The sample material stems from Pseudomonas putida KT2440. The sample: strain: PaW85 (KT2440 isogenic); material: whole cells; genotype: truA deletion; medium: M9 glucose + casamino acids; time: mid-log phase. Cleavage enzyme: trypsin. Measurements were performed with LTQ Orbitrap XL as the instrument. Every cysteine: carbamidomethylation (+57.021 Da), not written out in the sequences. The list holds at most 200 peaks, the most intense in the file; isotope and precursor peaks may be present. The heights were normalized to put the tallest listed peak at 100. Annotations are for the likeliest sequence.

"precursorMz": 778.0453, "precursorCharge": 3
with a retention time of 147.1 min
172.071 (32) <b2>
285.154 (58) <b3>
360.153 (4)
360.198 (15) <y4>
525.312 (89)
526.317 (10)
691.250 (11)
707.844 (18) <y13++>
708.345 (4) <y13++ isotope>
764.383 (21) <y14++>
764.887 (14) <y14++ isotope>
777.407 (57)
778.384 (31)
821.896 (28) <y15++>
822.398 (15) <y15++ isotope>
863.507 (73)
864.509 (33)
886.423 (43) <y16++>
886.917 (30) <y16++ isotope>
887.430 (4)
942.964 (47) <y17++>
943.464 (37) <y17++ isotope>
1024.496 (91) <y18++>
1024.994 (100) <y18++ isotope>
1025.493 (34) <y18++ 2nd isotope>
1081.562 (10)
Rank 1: NGIYLEDLYVTPEHRGDGAGR
Posterior probability: 90%
Alternatives: none in contention
Formula: C101H154N30O34; Error: -4.4 ppm; Matched intensity: 65%; Cleavages seen: 8 of 20; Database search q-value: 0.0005; Residues whose order the peaks leave open: N1-G2, Y9-D17, G18-R21